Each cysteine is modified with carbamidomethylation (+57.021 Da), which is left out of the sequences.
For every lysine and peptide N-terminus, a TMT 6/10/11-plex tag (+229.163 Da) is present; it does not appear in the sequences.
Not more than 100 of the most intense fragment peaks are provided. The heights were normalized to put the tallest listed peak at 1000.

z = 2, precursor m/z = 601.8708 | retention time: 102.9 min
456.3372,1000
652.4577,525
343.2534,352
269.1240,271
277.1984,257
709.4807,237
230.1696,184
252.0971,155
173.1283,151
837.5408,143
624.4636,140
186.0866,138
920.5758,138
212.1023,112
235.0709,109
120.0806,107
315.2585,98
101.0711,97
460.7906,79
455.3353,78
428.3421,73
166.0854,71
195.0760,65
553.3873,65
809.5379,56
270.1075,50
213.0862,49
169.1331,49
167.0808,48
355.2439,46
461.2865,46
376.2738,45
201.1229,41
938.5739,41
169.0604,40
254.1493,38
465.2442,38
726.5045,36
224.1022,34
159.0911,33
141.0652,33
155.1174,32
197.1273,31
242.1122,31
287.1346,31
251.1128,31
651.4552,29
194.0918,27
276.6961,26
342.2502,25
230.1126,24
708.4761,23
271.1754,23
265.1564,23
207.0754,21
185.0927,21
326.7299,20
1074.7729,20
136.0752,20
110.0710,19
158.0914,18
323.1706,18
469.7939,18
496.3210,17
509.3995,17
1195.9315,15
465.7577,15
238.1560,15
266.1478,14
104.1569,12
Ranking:
* LLPVGQTVF (prob. 0.99)
Molecular formula: C55[13C]4H96N11[15N]O14
Monoisotopic mass: 1201.7273 Da
Matched intensity: 71%
Backbone bonds with an ion: 8 of 8
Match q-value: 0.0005
Source protein: Complement C3 (C3, Q2UVX4)
Taxon: Bos taurus
Order taken from the database: none
Fragment annotation:
101.0711,immonium Q
120.0806,immonium F
158.0914,internal GQ-CO
166.0854,y1
169.1331,internal PV-CO
173.1283,internal TV-CO
186.0866,internal GQ
197.1273,internal PV
201.1229,internal TV
212.1023,internal QT-H2O
230.1126,internal QT
230.1696,intact tag
254.1493,internal PVG
265.1564,y2
269.1240,internal GQT-H2O
287.1346,internal GQT
315.2585,a1
343.2534,b1
428.3421,a2
456.3372,b2
553.3873,b3
624.4636,a4
652.4577,b4
709.4807,b5
809.5379,a6
837.5408,b6
920.5758,b7-H2O
938.5739,b7

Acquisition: In terms of species, the sample is from Bos taurus. The proteins underwent trypsin digestion. The instrument in this experiment was Q Exactive Plus.